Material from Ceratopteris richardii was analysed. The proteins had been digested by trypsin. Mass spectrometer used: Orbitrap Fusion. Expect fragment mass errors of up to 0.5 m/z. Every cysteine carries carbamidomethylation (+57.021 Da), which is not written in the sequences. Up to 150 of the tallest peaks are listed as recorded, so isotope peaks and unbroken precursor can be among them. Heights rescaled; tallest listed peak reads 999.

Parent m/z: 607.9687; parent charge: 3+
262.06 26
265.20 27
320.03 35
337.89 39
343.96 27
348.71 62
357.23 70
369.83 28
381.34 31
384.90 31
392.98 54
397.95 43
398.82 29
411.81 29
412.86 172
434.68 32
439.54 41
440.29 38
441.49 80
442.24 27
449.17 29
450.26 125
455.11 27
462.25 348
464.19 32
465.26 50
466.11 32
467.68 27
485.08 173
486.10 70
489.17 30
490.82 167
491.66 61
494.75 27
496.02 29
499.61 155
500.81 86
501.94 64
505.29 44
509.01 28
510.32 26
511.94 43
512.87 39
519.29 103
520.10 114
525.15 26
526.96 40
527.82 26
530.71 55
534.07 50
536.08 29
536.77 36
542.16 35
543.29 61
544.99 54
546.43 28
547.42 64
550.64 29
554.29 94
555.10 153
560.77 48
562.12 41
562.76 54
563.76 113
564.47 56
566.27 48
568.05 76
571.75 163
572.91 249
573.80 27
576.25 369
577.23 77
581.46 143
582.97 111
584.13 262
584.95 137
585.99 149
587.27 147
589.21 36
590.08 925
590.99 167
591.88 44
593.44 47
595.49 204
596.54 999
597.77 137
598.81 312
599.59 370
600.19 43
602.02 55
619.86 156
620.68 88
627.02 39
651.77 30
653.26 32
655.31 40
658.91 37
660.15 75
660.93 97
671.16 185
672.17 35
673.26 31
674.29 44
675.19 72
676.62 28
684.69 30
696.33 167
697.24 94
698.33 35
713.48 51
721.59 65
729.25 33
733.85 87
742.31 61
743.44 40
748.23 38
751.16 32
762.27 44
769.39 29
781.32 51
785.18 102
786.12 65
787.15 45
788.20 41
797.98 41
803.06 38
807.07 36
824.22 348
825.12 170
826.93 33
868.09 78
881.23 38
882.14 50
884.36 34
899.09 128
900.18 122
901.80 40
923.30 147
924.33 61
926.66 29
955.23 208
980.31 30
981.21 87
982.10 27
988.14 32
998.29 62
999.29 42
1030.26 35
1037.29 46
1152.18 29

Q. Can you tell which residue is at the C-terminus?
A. Arginine, i.e. R.

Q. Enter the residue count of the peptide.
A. Number of residues: 15.

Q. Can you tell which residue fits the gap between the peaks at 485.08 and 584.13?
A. The gap amounts to 99.05; the matching residue is valine (V) at residue mass 99.07.

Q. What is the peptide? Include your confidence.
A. TPQQQLQVNNSVM(+15.99)YR 0.99

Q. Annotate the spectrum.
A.
- 576.25: b10^2+
- 462.25: b8^2+
- 824.22: b14^2+ or b7
- 584.13: y4
- 671.16: y5
- 485.08: y3
- 412.86: b7^2+
- 696.33: b6
- 619.86: b11^2+
- 499.61: y8^2+
- 923.30: b8
- 450.26: y7^2+
- 563.76: y9^2+
- 519.29: b9^2+
- 785.18: y6
- 697.24: b6 13C
- 733.85: b13-H2O^2+
- 486.10: y3 13C
- 786.12: y6 13C
- 998.29: y8
- 924.33: b8 13C
- 999.29: y8 13C
- 672.17: y5 13C
- 455.11: b4

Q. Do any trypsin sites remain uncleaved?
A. Zero.

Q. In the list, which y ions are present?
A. y3, y4, y5, y6, y7, y8 and y9.

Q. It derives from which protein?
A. Tyrosinase copper-binding domain-containing protein (KP509_24G040700, A0A8T2RX05), residues 202 to 216.

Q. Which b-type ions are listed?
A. b4, b6, b7, b8, b9, b10 and b11.